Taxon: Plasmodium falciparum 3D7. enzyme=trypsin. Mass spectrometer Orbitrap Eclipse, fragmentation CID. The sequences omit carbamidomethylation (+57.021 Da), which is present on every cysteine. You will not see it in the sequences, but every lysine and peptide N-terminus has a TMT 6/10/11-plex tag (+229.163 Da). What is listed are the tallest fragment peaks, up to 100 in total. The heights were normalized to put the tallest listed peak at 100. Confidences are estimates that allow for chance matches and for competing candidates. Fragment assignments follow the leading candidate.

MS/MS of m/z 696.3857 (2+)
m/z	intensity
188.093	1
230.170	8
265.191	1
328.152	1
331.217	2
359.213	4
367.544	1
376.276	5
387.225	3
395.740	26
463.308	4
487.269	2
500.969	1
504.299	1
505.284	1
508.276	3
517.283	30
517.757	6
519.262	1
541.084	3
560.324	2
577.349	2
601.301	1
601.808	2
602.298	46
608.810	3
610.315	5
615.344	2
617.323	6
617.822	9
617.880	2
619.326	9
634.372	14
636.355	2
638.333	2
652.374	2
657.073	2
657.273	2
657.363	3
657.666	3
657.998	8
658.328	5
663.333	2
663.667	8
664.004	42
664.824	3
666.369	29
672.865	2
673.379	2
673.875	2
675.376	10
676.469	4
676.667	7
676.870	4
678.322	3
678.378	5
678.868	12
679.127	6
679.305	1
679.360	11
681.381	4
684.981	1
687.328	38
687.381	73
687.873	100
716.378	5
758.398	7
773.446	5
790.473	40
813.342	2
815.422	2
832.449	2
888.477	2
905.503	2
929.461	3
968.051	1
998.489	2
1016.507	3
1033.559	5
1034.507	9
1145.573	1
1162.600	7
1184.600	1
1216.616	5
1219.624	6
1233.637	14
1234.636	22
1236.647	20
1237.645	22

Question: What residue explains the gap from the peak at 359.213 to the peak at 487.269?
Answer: Observed 128.056, residue mass 128.059, matched to glutamine (Q).

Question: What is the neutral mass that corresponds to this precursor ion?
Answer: With 1.00728 as the proton mass, (m/z − 1.00728) × 2 = 1390.757 Da.

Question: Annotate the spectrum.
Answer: 376.28 y1; 463.31 y2; 577.35 y3; 634.37 y4; 790.47 y5; 395.74 y5(2+); 905.50 y6; 1033.56 y7; 517.28 y7(2+); 359.21 b1; 487.27 b2; 602.30 b3; 758.40 b4; 815.42 b5; 929.46 b6; 560.32 y3-NH3; 773.45 y5-NH3; 387.23 y5-NH3(2+); 888.48 y6-NH3; 508.28 y7-H2O(2+); 998.49 b7-H2O; 331.22 a1; 687.38 prec-H2O(2+); 687.87 prec-NH3(2+); 230.17 cleaved tag

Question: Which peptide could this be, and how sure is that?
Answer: EQDRGNSK
Conf.: 99%
Not ruled out: none

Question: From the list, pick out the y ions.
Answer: y1, y2, y3, y4, y5, y6 and y7.